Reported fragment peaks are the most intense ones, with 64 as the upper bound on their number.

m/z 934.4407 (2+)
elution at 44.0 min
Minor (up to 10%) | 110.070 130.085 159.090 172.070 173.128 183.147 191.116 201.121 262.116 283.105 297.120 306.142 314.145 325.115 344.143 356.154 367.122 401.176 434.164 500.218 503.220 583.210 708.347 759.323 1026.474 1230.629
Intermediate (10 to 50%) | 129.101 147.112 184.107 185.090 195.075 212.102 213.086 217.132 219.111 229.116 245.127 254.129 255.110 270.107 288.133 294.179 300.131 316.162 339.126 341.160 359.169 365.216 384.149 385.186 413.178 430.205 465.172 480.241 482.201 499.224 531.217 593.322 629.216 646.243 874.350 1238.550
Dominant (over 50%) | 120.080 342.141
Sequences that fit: {"NPFASLPDGNFDIDAFK": "99%"}
Theoretical neutral mass: 1866.8788 Da; Precursor mass error: -6.4 ppm; Backbone bonds with an ion: 11 of 16; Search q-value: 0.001; Observed mass: 1866.867 Da; Residues whose order the peaks leave open: N1-P2, S5-L6, P7-D8, G9-F11
Ions assigned:
120.080,immonium F
342.141,b3-NH3
359.169,b3
646.243,int(PDGNFD)
212.102,b2
217.132,int(PF-CO)
245.127,int(PF)
384.149,int(PDGN)
341.160,b3-H2O
195.075,b2-NH3
184.107,a2
294.179,y2
147.112,y1
365.216,y3
316.162,int(PFA)
129.101,y1-H2O
480.241,y4
213.086,int(PD)
219.111,int(FA)
288.133,int(FAS-H2O)
270.107,int(PDG)
531.217,int(PDGNF)
413.178,b4-NH3
499.224,b5-H2O
229.116,int(DI)
1238.550,y11
185.090,int(PD-CO)
593.322,y5
430.205,b4
191.116,int(FA-CO)
262.116,int(NF)
1026.474,y9
344.143,int(DID)
201.121,int(SL)
434.164,int(DGNF)
173.128,int(SL-CO)
130.085,y1-NH3
306.142,int(FAS)
172.070,int(GN)
708.347,y6

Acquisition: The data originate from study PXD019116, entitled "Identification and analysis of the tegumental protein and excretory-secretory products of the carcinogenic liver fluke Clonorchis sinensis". Species listed for the study: Rattus norvegicus and Clonorchis sinensis. The sample: time: adult stage. The digesting enzyme was trypsin. MS instrument: LTQ Orbitrap Elite.